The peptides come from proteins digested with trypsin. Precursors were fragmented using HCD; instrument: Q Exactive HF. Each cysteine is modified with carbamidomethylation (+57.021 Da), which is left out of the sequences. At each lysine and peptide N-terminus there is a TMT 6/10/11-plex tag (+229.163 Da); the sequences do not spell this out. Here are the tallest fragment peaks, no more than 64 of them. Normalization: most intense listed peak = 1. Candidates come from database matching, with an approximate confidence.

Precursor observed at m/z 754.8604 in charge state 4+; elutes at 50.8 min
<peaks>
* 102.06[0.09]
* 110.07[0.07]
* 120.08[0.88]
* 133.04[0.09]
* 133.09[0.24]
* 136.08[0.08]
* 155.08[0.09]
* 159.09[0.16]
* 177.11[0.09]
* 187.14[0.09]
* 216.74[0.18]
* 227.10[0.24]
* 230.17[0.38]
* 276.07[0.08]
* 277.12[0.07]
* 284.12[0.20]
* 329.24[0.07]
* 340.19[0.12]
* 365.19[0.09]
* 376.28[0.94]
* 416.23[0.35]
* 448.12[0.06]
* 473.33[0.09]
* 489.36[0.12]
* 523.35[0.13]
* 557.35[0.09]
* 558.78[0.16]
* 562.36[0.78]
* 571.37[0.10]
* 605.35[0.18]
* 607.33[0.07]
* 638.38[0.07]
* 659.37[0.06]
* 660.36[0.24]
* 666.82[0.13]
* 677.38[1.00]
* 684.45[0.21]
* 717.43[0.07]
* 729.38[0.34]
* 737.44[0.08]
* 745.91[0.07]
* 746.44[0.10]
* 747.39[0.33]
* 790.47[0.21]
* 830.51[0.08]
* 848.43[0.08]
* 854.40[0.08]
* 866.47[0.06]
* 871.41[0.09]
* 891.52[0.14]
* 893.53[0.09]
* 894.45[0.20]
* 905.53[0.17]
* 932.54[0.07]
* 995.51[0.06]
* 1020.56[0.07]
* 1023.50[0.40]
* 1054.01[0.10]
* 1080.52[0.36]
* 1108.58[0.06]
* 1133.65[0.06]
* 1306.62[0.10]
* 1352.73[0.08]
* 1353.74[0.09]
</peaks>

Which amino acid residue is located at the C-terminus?
Lysine (K)

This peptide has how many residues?
Length: 22 residues.

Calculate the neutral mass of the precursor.
Taking the proton mass 1.00728 off the m/z and then multiplying by 4 gives 3015.412 Da.

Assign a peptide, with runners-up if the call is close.
ADPFSFEGPEIVDCDGCTIDWK
Estimated confidence: 0.99

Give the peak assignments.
{"102.06": "imm(E)", "120.08": "imm(F)", "133.04": "imm(C(cam))", "155.08": "internal-GP", "159.09": "imm(W)", "227.10": "internal-PE", "230.17": "cleaved tag", "276.07": "internal-DC", "277.12": "internal-FE", "284.12": "internal-EGP", "340.19": "internal-PEI", "376.28": "y1", "416.23": "b2", "562.36": "y2", "659.37": "y3-H2O", "660.36": "b4", "677.38": "y3", "729.38": "b5-H2O", "747.39": "b5", "790.47": "y4", "891.52": "y5", "894.45": "b6", "1023.50": "b7", "1080.52": "b8", "1306.62": "b10"}
Probable co-eluting peptide: FLDWTELK/2 at m/z 755.44, with y2 489.36, b3 605.35, y5 905.53, y6 1020.56, y7 1133.65